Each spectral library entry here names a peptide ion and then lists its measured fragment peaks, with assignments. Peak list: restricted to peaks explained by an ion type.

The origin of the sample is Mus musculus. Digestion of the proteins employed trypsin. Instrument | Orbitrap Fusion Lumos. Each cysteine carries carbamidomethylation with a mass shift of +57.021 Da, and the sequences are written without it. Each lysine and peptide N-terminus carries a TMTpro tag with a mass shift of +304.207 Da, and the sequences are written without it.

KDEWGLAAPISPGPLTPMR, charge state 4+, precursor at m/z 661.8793
155.08: 13% (int PG)
175.12: 18% (y1)
183.15: 28% (int PI-CO)
211.14: 17% (int PI)
298.18: 16% (int PIS)
305.22: 23% (tag ion)
386.19: 13% (y3-NH3)
403.21: 15% (y3)
426.77: 14% (b2++)
434.74: 12% (y8++)
491.30: 14% (b3++)
504.26: 21% (y4)
612.85: 100% (b5++)
617.35: 14% (y5)
669.39: 87% (b6++)
704.91: 90% (b7++)
714.40: 29% (y6)
740.43: 58% (b8++)
771.42: 46% (y7)
868.48: 64% (y8)
955.50: 26% (y9)
Estimated confidence: confident

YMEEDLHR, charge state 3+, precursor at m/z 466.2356
102.06: 52% (immonium E)
104.05: 46% (immonium M)
110.07: 45% (immonium H)
136.08: 24% (immonium Y)
156.59: 10% (y2++)
158.09: 8% (y1-NH3)
175.12: 43% (y1)
251.15: 4% (int LH)
295.15: 7% (y2-NH3)
305.22: 26% (tag ion)
312.18: 22% (y2)
408.24: 4% (y3-NH3)
425.26: 28% (y3)
440.29: 33% (a1)
468.28: 100% (b1)
540.29: 24% (y4)
571.33: 9% (a2)
599.32: 34% (b2)
651.32: 9% (y5-H2O)
669.33: 16% (y5)
728.36: 13% (b3)
798.38: 12% (y6)
972.43: 4% (b5)
Estimated confidence: confident

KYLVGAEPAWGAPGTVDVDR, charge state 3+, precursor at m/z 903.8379
141.10: 15% (int PA-CO)
159.09: 40% (immonium W)
169.10: 17% (int PA)
175.12: 100% (y1)
305.22: 14% (tag ion)
369.26: 19% (b1++)
389.22: 74% (y3)
450.80: 38% (b2++)
470.23: 26% (int PGTVD)
507.34: 61% (b3++)
556.87: 36% (b4++)
585.38: 50% (b5++)
620.90: 52% (b6++)
685.43: 71% (b7++)
733.95: 23% (b8++)
737.52: 24% (b1)
761.38: 22% (y7)
769.47: 21% (b9++)
841.40: 15% (y8-NH3)
900.58: 15% (b2)
986.49: 83% (y10)
1013.66: 20% (b3)
1112.74: 15% (b4)
1172.58: 36% (y11)
1240.79: 13% (b6)
1243.61: 18% (y12)
1340.66: 75% (y13)
1369.84: 13% (b7)
1597.77: 16% (y16)
1598.76: 18% (y16 isotope)
Estimated confidence: confident